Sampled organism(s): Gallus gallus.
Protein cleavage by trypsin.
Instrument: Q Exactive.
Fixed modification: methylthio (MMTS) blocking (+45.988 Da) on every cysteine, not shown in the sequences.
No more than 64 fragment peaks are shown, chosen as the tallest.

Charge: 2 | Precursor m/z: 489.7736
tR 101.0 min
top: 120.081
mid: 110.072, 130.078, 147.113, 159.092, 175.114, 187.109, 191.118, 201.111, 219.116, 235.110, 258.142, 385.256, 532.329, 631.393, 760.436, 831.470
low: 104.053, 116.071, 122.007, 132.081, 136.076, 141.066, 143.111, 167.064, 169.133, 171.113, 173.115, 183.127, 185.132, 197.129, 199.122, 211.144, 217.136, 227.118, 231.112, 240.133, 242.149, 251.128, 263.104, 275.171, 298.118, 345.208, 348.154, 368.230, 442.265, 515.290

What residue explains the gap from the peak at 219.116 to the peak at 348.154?
It works out to 129.038, which fits glutamate (E) (residue mass 129.043).

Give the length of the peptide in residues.
Peptide length = 8 residues.

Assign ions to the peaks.
y3 +PLR (385.26) | y4 +F (532.33) | y5 +V (631.39) | y6 +E (760.44) | y7 +A (831.47) | b2 +FA (219.12) | b3 +E (348.15) | y3-17 (368.23) | y4-17 (515.29) | a2 (191.12) | internal PL (211.14) | imm(F) (120.08)

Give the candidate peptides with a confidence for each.
FAEVFPLR (near certain, 99%)